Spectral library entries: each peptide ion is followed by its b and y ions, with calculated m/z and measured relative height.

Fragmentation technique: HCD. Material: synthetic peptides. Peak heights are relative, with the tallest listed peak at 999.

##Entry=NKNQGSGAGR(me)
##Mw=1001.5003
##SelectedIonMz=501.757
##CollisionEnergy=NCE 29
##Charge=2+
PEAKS
189.135 (40) "y1"
243.145 (190) "b2"
246.156 (30) "y2"
357.188 (100) "b3"
374.215 (80) "y4"
444.736 (300) "y9^2+"
461.247 (70) "y5"
485.247 (40) "b4"
518.268 (390) "y6"
629.300 (80) "b6"
646.327 (390) "y7"
760.370 (999) "y8"

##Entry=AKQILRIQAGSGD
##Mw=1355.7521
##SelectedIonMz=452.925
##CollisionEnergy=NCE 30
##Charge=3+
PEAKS
134.045 (999) "y1"
191.066 (509) "y2"
200.139 (200) "b2"
278.098 (60) "y3"
328.198 (130) "b3"
355.737 (30) "b6^2+"
406.157 (10) "y5"
412.279 (20) "b7^2+"
441.282 (40) "b4"
476.309 (110) "b8^2+"
511.827 (90) "b9^2+"
540.338 (130) "b10^2+"
554.366 (20) "b5"
583.854 (100) "b11^2+"
612.365 (100) "b12^2+"
710.467 (30) "b6"
951.610 (30) "b8"
1079.668 (10) "b10"

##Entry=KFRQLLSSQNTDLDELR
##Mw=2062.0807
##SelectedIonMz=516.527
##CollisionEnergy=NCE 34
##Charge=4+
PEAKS
175.119 (300) "y1"
288.203 (440) "y2"
323.182 (40) "y5^2+"
337.211 (40) "b5^2+"
393.753 (130) "b6^2+"
417.246 (500) "y3"
435.242 (50) "b11^3+"
437.269 (120) "b7^2+"
480.785 (240) "b8^2+"
532.273 (999) "y4"
544.814 (390) "b9^2+"
601.836 (290) "b10^2+"
645.357 (689) "y5"
652.359 (20) "b11^2+"
673.414 (60) "b5"
709.873 (180) "b12^2+"
760.384 (559) "y6"
786.498 (160) "b6"
861.431 (110) "y7"
873.531 (70) "b7"
960.562 (30) "b8"
975.474 (20) "y8"
1088.621 (30) "b9"

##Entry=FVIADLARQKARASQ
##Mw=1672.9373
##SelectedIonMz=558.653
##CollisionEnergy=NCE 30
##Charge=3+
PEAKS
247.144 (210) "b2"
360.228 (20) "b3"
508.291 (10) "y9^2+"
564.833 (70) "y10^2+"
622.347 (100) "y11^2+"
657.865 (350) "y12^2+"
714.408 (999) "y13^2+"
763.942 (90) "y14^2+"
764.441 (60) "b14^2+"

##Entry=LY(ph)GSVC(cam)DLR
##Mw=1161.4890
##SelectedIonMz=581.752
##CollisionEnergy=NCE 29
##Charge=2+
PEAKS
175.119 (100) "y1"
288.203 (529) "y2"
357.121 (480) "b2"
403.230 (80) "y3"
414.142 (100) "b3"
501.174 (130) "b4"
563.261 (260) "y4"
600.243 (50) "b5"
662.329 (130) "y5"
749.361 (130) "y6"
806.383 (999) "y7"
875.300 (50) "b7"
1049.412 (490) "y8"

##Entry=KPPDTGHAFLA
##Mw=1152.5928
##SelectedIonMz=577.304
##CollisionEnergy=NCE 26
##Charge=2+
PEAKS
203.139 (120) "y2"
226.155 (90) "b2"
350.207 (40) "y3"
367.185 (110) "b7^2+"
402.704 (480) "b8^2+"
421.245 (10) "y4"
438.235 (30) "b4"
464.730 (10) "y9^2+"
476.238 (999) "b9^2+"
513.256 (380) "y10^2+"
532.780 (749) "b10^2+"
596.304 (10) "b6"
716.373 (30) "y7"
733.363 (80) "b7"
804.400 (140) "b8"
928.452 (230) "y9"
951.468 (130) "b9"
1025.505 (140) "y10"

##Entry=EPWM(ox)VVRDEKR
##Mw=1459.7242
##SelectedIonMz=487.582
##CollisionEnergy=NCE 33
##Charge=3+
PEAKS
175.119 (366) "y1"
216.632 (49) "y3^2+"
303.214 (341) "y2"
352.196 (402) "y5^2+"
401.730 (597) "y6^2+"
432.257 (134) "y3"
451.264 (999) "y7^2+"
524.782 (938) "y8^2+"
547.283 (85) "y4"
617.822 (914) "y9^2+"
666.348 (49) "y10^2+"

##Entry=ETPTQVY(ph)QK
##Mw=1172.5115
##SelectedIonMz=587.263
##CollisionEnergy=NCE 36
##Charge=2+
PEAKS
147.113 (170) "y1"
231.098 (140) "b2"
275.171 (130) "y2"
423.691 (70) "y6^2+"
472.218 (819) "y7^2+"
518.201 (999) "y3"
522.742 (20) "y8^2+"
617.269 (819) "y4"
745.328 (160) "y5"
846.376 (949) "y6"
943.428 (519) "y7"

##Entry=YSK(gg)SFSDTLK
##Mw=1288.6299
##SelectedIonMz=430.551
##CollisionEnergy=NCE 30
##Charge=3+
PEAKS
147.113 (529) "y1"
251.103 (190) "b2"
260.197 (290) "y2"
282.155 (20) "y5^2+"
290.640 (20) "b4^2+"
355.690 (20) "y6^2+"
361.245 (320) "y3"
476.271 (360) "y4"
493.241 (20) "b3"
520.275 (70) "y8^2+"
563.304 (999) "y5"
563.791 (60) "y9^2+"
580.273 (40) "b4"
710.372 (280) "y6"
797.404 (609) "y7"

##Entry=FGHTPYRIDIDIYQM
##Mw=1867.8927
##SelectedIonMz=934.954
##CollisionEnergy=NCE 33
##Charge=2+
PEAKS
150.058 (60) "y1"
278.117 (150) "y2"
342.156 (330) "b3"
441.180 (70) "y3"
443.204 (280) "b4"
544.270 (120) "b9^2+"
658.325 (999) "b11^2+"
714.867 (260) "b12^2+"
796.399 (140) "b13^2+"
860.428 (90) "b14^2+"
1087.532 (240) "b9"
1315.643 (929) "b11"
1426.703 (350) "y11"
1428.727 (270) "b12"
1527.751 (70) "y12"
1591.790 (190) "b13"

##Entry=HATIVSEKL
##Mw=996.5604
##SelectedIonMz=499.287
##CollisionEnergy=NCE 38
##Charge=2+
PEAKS
132.102 (30) "y1"
209.103 (999) "b2"
260.197 (310) "y2"
310.151 (420) "b3"
389.239 (40) "y3"
395.239 (90) "y7^2+"
423.235 (320) "b4"
433.740 (20) "b8^2+"
476.271 (100) "y4"
522.303 (200) "b5"
575.340 (50) "y5"
609.336 (80) "b6"
688.424 (20) "y6"
738.378 (40) "b7"
789.472 (30) "y7"
860.509 (30) "y8"